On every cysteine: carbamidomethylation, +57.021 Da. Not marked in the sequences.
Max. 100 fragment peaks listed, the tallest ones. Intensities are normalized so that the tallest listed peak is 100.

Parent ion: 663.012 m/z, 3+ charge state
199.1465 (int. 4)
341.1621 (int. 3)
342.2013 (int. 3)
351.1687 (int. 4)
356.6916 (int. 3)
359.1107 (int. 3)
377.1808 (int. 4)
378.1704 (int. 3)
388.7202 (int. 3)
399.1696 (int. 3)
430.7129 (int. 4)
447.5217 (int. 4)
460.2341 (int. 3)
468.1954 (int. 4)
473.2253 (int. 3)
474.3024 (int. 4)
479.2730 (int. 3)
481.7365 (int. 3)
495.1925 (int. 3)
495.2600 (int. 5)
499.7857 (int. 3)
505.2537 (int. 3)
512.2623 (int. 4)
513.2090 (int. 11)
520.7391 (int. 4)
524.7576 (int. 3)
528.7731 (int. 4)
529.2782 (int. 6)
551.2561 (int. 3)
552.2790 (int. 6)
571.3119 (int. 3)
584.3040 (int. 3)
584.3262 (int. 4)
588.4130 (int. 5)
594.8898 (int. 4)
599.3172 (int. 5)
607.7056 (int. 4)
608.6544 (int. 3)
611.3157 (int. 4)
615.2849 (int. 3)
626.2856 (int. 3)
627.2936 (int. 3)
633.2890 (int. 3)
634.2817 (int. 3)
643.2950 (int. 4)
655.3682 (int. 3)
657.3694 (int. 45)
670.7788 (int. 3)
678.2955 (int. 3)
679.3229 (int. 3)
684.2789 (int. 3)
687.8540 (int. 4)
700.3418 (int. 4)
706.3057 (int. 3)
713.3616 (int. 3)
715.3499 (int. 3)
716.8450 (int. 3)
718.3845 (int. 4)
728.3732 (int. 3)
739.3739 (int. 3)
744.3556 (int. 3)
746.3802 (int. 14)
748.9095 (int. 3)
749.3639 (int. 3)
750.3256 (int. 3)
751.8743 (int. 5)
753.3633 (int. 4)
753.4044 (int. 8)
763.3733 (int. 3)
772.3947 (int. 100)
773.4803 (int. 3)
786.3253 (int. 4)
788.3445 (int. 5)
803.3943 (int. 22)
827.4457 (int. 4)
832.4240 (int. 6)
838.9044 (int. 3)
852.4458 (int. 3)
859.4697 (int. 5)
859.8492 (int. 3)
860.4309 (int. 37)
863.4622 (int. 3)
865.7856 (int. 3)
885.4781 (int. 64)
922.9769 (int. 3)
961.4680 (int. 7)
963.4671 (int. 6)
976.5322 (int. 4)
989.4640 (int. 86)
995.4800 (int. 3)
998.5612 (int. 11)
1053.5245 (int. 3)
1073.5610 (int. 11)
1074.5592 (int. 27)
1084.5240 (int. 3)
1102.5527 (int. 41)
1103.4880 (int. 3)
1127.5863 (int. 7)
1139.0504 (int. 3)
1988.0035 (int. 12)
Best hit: LAREEFGGELIDGGPWLK
ID confidence: fairly confident
Lower-ranked matches: none found
Modified residues: none
Molecular formula: C91H139N23O27
Matched intensity: 61%
Bond coverage: 8 of 17
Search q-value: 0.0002
Order not shown by the fragments: L1-E5, G13-K18
Annotation: y7 at 772.3947, b9 at 989.4640, y8 at 885.4781, y6 at 657.3694, b10 at 1102.5527, b8 at 860.4309, a10 at 1074.5592, b7 at 803.3943, b6 at 746.3802, y9 at 998.5612, a9 at 961.4680, a8 at 832.4240, b5 at 599.3172, b8++ at 430.7129, a6 at 718.3845, b6-H2O at 728.3732, y11-NH3++ at 584.3040, internal-LID at 342.2013, y9++ at 499.7857, internal-GPW at 341.1621

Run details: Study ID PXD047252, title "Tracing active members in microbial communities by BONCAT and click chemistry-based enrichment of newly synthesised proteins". The study covers Saccharomyces cerevisiae and Escherichia coli str. K-12 substr. W3110. The sample: extract: newly synthesised protein eluate (amino acid-blocked streptavidin beads). Proteolysis: trypsin. MS used: Bruker Daltonics timsTOF series.